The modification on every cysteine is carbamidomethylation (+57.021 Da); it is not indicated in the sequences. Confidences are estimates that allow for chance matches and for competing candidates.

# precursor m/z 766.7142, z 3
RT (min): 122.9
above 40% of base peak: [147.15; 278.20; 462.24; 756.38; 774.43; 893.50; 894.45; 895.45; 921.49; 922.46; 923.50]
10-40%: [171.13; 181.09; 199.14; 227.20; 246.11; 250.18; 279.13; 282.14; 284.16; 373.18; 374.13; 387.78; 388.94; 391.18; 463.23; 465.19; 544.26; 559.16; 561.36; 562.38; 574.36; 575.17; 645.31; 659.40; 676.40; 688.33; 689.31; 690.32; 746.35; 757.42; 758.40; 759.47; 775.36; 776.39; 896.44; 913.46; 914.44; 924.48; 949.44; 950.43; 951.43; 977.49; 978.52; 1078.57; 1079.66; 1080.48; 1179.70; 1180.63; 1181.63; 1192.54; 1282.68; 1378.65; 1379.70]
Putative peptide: GRVTCISFPTTEDCIVAIMK
Confidence: high, 99%
Modifications: only the fixed ones; Chemical formula: C98H164N26O31S3; Theoretical neutral mass: 2297.1218 Da; Precursor error: -0.4 ppm; Bonds covered: 11 of 19; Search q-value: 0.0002; Taxon: Mus musculus; Stretches of unproven order: G1-C5, I6-S7, P9-T10, D13-I15
Peaks accounted for: 921.49 = b8; 893.50 = a8; 278.20 = y2; 462.24 = y4; 147.15 = y1; 774.43 = b7; 756.38 = b7-H2O; 574.36 = b5; 387.78 = b7^2; 689.31 = y12^2; 391.18 = y3; 561.36 = y5; 949.44 = y8; 463.23 = y4 iso1; 659.40 = a6; 544.26 = y5-NH3; 373.18 = y3-H2O; 1179.70 = y10; 1078.57 = y9; 950.43 = y8 iso1

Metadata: Biological source: Mus musculus. The enzyme used for digestion was trypsin. Fragment tolerance: 0.5 m/z.